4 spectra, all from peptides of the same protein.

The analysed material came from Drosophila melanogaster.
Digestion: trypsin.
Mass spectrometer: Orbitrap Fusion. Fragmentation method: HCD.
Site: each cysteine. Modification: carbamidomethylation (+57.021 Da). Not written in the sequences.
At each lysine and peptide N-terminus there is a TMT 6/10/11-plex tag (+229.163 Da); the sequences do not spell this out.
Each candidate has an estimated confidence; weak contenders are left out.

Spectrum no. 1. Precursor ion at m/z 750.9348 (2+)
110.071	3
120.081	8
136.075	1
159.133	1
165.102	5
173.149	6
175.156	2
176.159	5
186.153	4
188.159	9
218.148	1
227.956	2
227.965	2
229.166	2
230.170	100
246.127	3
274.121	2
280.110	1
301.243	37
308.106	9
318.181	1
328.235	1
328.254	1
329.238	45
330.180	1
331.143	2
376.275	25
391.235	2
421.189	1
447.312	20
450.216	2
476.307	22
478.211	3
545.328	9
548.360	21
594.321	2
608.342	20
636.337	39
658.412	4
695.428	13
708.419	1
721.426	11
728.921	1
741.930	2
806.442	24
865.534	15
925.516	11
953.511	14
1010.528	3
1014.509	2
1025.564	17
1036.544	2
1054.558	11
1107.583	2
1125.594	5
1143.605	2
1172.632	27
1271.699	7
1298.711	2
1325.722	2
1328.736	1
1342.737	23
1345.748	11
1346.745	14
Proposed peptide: VFCIGFTAK (almost certain)
Peak identities:
110.071	3	unassigned
120.081	8	imm(F)
136.075	1	unassigned
159.133	1	unassigned
165.102	5	unassigned
173.149	6	unassigned
175.156	2	unassigned
176.159	5	unassigned
186.153	4	unassigned
188.159	9	unassigned
218.148	1	unassigned
227.956	2	unassigned
227.965	2	unassigned
229.166	2	unassigned
230.170	100	tag ion
246.127	3	int. CI-28
274.121	2	int. CI
280.110	1	int. FC-28
301.243	37	a1
308.106	9	int. FC
318.181	1	int. IGF
328.235	1	unassigned
328.254	1	unassigned
329.238	45	b1
330.180	1	unassigned
331.143	2	int. CIG
376.275	25	y1
391.235	2	unassigned
421.189	1	int. FCI
447.312	20	y2
450.216	2	unassigned
476.307	22	b2
478.211	3	int. FCIG
545.328	9	unassigned
548.360	21	y3
594.321	2	unassigned
608.342	20	a3
636.337	39	b3
658.412	4	unassigned
695.428	13	y4
708.419	1	unassigned
721.426	11	unassigned
728.921	1	unassigned
741.930	2	precursor-18^2+
806.442	24	b5
865.534	15	y6
925.516	11	a6
953.511	14	b6
1010.528	3	unassigned
1014.509	2	unassigned
1025.564	17	y7
1036.544	2	b7-18
1054.558	11	b7
1107.583	2	b8-18
1125.594	5	b8
1143.605	2	unassigned
1172.632	27	y8
1271.699	7	unassigned
1298.711	2	unassigned
1325.722	2	unassigned
1328.736	1	unassigned
1342.737	23	unassigned
1345.748	11	unassigned
1346.745	14	unassigned

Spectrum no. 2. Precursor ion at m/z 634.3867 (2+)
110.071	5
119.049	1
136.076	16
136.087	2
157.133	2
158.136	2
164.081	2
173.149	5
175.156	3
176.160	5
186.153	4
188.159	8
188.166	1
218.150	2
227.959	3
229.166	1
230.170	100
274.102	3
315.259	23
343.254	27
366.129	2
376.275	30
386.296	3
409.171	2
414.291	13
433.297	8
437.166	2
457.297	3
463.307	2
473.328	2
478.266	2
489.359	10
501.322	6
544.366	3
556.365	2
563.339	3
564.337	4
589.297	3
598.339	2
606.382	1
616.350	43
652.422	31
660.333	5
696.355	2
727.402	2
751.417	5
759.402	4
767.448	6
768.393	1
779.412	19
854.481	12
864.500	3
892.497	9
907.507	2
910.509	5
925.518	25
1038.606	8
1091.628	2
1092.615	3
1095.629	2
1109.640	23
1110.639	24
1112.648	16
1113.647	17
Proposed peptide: IASDYLK (almost certain)
Peak identities:
110.071	5	unassigned
119.049	1	unassigned
136.076	16	imm(Y)
136.087	2	unassigned
157.133	2	unassigned
158.136	2	unassigned
164.081	2	unassigned
173.149	5	unassigned
175.156	3	unassigned
176.160	5	unassigned
186.153	4	unassigned
188.159	8	unassigned
188.166	1	unassigned
218.150	2	unassigned
227.959	3	unassigned
229.166	1	unassigned
230.170	100	tag ion
274.102	3	int. ASD
315.259	23	a1
343.254	27	b1
366.129	2	int. SDY
376.275	30	y1
386.296	3	a2
409.171	2	unassigned
414.291	13	b2
433.297	8	unassigned
437.166	2	int. ASDY
457.297	3	unassigned
463.307	2	unassigned
473.328	2	a3
478.266	2	unassigned
489.359	10	y2
501.322	6	b3
544.366	3	unassigned
556.365	2	unassigned
563.339	3	unassigned
564.337	4	unassigned
589.297	3	unassigned
598.339	2	b4-18
606.382	1	unassigned
616.350	43	b4
652.422	31	y3
660.333	5	unassigned
696.355	2	unassigned
727.402	2	unassigned
751.417	5	a5
759.402	4	unassigned
767.448	6	y4
768.393	1	unassigned
779.412	19	b5
854.481	12	y5
864.500	3	a6
892.497	9	b6
907.507	2	y6-18
910.509	5	unassigned
925.518	25	y6
1038.606	8	unassigned
1091.628	2	unassigned
1092.615	3	unassigned
1095.629	2	unassigned
1109.640	23	unassigned
1110.639	24	unassigned
1112.648	16	unassigned
1113.647	17	unassigned

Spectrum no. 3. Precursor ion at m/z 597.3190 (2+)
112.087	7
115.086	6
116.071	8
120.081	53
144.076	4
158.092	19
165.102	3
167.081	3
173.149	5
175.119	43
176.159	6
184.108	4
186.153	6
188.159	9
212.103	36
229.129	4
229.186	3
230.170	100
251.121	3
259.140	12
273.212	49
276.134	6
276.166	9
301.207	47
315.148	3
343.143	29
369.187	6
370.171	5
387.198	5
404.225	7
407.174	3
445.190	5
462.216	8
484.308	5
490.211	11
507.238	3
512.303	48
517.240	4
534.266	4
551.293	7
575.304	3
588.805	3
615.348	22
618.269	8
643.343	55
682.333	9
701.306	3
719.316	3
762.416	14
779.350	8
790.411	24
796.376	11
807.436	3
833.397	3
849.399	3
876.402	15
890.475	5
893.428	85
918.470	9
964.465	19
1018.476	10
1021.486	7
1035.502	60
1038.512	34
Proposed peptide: APNMFQTR (almost certain)
Peak identities:
112.087	7	imm(R-17)
115.086	6	unassigned
116.071	8	unassigned
120.081	53	imm(F)
144.076	4	unassigned
158.092	19	y1-17
165.102	3	unassigned
167.081	3	unassigned
173.149	5	unassigned
175.119	43	y1
176.159	6	unassigned
184.108	4	int. PN-28
186.153	6	unassigned
188.159	9	unassigned
212.103	36	int. PN
229.129	4	unassigned
229.186	3	unassigned
230.170	100	tag ion
251.121	3	unassigned
259.140	12	y2-17
273.212	49	a1
276.134	6	int. FQ
276.166	9	y2
301.207	47	b1
315.148	3	unassigned
343.143	29	int. PNM
369.187	6	unassigned
370.171	5	unassigned
387.198	5	y3-17
404.225	7	y3
407.174	3	int. MFQ
445.190	5	unassigned
462.216	8	unassigned
484.308	5	a3
490.211	11	int. PNMF
507.238	3	unassigned
512.303	48	b3
517.240	4	unassigned
534.266	4	y4-17
551.293	7	y4
575.304	3	unassigned
588.805	3	precursor-17^2+
615.348	22	a4
618.269	8	int. PNMFQ
643.343	55	b4
682.333	9	y5
701.306	3	unassigned
719.316	3	int. PNMFQT
762.416	14	a5
779.350	8	y6-17
790.411	24	b5
796.376	11	y6
807.436	3	unassigned
833.397	3	unassigned
849.399	3	unassigned
876.402	15	y7-17
890.475	5	a6
893.428	85	y7
918.470	9	b6
964.465	19	unassigned
1018.476	10	unassigned
1021.486	7	unassigned
1035.502	60	unassigned
1038.512	34	unassigned

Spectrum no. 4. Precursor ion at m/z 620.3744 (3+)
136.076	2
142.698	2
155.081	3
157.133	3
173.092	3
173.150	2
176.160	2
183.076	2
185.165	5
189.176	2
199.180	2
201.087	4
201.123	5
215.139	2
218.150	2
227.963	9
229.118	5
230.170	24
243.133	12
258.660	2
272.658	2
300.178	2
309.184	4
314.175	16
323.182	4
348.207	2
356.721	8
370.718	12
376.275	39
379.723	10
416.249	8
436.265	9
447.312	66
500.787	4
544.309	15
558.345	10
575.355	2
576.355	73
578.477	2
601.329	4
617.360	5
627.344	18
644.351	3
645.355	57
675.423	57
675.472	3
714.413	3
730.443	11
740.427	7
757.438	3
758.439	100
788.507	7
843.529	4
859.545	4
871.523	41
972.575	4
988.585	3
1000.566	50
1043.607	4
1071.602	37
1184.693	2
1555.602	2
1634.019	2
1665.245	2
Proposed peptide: WQTLIEAIVEAK (almost certain)
Peak identities:
136.076	2	unassigned
142.698	2	unassigned
155.081	3	unassigned
157.133	3	unassigned
173.092	3	int. EA-28
173.150	2	unassigned
176.160	2	unassigned
183.076	2	int. EA-18
185.165	5	unassigned
189.176	2	unassigned
199.180	2	unassigned
201.087	4	int. EA
201.123	5	int. VE-28
215.139	2	int. TL
218.150	2	unassigned
227.963	9	unassigned
229.118	5	int. VE
230.170	24	tag ion
243.133	12	int. IE
258.660	2	unassigned
272.658	2	unassigned
300.178	2	unassigned
309.184	4	unassigned
314.175	16	unassigned
323.182	4	unassigned
348.207	2	unassigned
356.721	8	unassigned
370.718	12	unassigned
376.275	39	y1
379.723	10	unassigned
416.249	8	b1
436.265	9	unassigned
447.312	66	y2
500.787	4	unassigned
544.309	15	b2
558.345	10	y3-18
575.355	2	unassigned
576.355	73	y3
578.477	2	unassigned
601.329	4	unassigned
617.360	5	a3
627.344	18	b3-18
644.351	3	unassigned
645.355	57	b3
675.423	57	y4
675.472	3	unassigned
714.413	3	unassigned
730.443	11	a4
740.427	7	b4-18
757.438	3	unassigned
758.439	100	b4
788.507	7	y5
843.529	4	a5
859.545	4	y6
871.523	41	b5
972.575	4	a6
988.585	3	y7
1000.566	50	b6
1043.607	4	a7
1071.602	37	b7
1184.693	2	b8
1555.602	2	unassigned
1634.019	2	unassigned
1665.245	2	unassigned

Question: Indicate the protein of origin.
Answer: Small ribosomal subunit protein eS1 (RpS3A, P55830).

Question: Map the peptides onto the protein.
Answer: APNMFQTR (35-42), IASDYLK (57-63), WQTLIEAIVEAK (120-131), VFCIGFTAK (140-148).

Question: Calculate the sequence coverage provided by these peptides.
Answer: They cover 13% of the protein, 36 of its 268 residues.